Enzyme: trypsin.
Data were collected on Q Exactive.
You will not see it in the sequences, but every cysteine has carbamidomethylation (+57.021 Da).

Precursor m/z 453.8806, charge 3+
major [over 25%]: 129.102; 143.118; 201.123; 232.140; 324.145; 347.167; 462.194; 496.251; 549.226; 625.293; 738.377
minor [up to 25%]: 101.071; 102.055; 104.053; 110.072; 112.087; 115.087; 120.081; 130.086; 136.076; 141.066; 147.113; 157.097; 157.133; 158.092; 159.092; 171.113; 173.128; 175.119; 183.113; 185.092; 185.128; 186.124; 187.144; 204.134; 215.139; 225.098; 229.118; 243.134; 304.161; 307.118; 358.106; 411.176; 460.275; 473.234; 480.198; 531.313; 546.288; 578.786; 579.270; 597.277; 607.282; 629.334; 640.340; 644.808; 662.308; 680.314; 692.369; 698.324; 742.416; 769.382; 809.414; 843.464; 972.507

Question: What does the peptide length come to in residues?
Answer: Peptide length = 12 residues.

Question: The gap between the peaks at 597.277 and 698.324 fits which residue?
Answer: It works out to 101.047, which fits threonine (T) (residue mass 101.048).

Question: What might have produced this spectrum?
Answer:
1. WHSSVTISDDGR	very high

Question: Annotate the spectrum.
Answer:
  549.226 y5
  232.140 y2
  347.167 y3
  324.145 b2
  462.194 y4
  175.119 y1
  662.308 y6
  680.314 b6-H2O
  110.072 imm. H
  698.324 b6
  158.092 y1-NH3
  579.270 b5-H2O
  159.092 imm. W
  597.277 b5
  411.176 b3
  480.198 b4-H2O
  112.087 imm. R-NH3
Looks chimeric with: GVEVETLRPGDGK, charge 3, m/z 452.91; its peaks: y1 147.113, b2 157.097, y2 204.134, y5 473.234, y6 629.334, y7 742.416, y8 843.464, y9 972.507